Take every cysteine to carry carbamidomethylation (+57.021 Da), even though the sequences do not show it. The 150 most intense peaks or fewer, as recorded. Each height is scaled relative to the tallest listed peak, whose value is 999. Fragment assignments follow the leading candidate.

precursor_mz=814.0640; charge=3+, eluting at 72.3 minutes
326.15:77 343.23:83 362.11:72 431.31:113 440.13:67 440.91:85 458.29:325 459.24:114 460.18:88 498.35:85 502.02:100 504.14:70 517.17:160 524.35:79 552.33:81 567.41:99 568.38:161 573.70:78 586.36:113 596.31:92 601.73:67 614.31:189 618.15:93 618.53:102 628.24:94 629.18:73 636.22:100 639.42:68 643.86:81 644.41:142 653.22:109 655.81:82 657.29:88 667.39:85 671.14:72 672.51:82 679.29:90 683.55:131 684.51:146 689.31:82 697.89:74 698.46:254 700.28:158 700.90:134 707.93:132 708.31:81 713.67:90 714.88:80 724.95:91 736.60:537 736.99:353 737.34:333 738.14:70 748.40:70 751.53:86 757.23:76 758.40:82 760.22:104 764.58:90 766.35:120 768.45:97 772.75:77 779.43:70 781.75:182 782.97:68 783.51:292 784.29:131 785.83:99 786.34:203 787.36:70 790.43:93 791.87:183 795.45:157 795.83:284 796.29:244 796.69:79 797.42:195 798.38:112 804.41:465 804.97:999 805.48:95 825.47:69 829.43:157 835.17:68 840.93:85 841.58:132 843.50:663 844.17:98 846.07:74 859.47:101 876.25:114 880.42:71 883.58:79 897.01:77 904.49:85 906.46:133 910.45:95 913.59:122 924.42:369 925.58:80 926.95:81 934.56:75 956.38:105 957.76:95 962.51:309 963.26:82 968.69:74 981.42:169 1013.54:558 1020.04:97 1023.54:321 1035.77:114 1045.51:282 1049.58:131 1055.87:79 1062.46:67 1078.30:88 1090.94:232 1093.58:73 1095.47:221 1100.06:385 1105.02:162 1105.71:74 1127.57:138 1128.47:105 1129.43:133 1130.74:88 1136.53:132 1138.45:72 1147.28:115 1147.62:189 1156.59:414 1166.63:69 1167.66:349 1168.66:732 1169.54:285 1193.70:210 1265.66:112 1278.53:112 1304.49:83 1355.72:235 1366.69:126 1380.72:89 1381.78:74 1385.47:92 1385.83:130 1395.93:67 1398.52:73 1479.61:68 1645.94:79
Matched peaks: 552.33 [y4] | 667.39 [y5] | 795.45 [y6] | 924.42 [y7] | 1023.54 [y8] | 1136.53 [y9] | 1193.70 [y10] | 698.46 [y12^2] | 840.93 [y15^2] | 962.51 [y17^2] | 1020.04 [y18^2] | 1100.06 [y19^2] | 1156.59 [y20^2] | 1045.51 [b9] | 573.70 [b10^2] | 1645.94 [b15] | 906.46 [y7-H2O] | 614.31 [b5-NH3] | 1147.62 [b20^2 or y20-H2O^2] | 925.58 [y7 13C]
Interpretation: KICDNEGIDTTGLVEKDEYIK
Chance of being right: 99%
Runners-up: none close
Modifications: only the fixed ones
Chemical formula: C104H170N26O39S
Precursor error: -5.6 ppm
Share of listed intensity explained: 18%
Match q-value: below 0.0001
From protein: Mesencephalic astrocyte-derived neurotrophic factor homolog (AB1Y20_011520, A0AB34IIG2)
Location: 152-172
Precursor neutral mass: 2439.170 Da

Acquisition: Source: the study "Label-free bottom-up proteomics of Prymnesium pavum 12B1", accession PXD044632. Sampled organism(s): Prymnesium parvum. Experimental condition: strain: 12B1; material: lyophilized cell pellet; extract: tryptic peptides (urea/SDS lysate). Digest: trypsin. Acquired on Orbitrap Fusion with CID. Fragments were measured at unit resolution, so match them within 0.5 m/z.